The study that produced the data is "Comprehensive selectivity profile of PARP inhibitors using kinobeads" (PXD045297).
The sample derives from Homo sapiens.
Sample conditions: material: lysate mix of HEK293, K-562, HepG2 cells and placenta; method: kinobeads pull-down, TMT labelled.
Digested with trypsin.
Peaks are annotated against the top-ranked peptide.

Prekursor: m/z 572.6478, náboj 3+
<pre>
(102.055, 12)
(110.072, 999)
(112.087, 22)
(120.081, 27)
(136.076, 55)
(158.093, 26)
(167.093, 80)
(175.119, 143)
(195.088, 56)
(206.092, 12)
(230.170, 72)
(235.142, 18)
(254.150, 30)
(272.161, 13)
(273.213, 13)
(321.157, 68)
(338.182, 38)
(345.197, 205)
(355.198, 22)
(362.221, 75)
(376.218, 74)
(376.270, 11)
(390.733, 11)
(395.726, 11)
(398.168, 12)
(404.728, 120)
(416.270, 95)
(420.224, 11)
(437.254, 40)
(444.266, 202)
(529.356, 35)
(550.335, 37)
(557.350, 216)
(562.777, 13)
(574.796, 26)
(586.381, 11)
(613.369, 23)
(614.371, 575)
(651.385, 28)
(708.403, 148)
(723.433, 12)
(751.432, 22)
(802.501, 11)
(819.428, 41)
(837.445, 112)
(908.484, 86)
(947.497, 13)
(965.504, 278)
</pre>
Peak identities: 102.055 [immonium E], 110.072 [immonium H], 112.087 [immonium R-NH3], 136.076 [immonium Y], 158.093 [y1-NH3+], 167.093 [int GH-CO], 175.119 [y1+], 195.088 [int GH], 230.170 [whole tag], 254.150 [int GTI-H2O], 272.161 [int GTI], 321.157 [y2-NH3+], 338.182 [y2+], 345.197 [b1+], 376.218 [b5++], 395.726 [b6-H2O++], 404.728 [b6++], 416.270 [a2+], 420.224 [y3-NH3+], 437.254 [y3+], 444.266 [b2+], 529.356 [a3+], 550.335 [y4+], 557.350 [b3+], 574.796 [b10-H2O++], 586.381 [a4+], 614.371 [b4+], 651.385 [y5+], 708.403 [y6+], 723.433 [a5+], 751.432 [b5+], 819.428 [y7-H2O+], 837.445 [y7+], 908.484 [y8+], 947.497 [y9-H2O+], 965.504 [y9+]
Plausible peptides:
1) [+229.1629]-DVLGHGAEGTIVYR: 99%
Share of listed intensity explained: 94%
Cleavages seen: 13 of 13
Protein: Serine/threonine-protein kinase/endoribonuclease IRE1 (ERN1, O75460)
Location: 575-588
Taxon: Homo sapiens
Order not fixed by the main ion series: none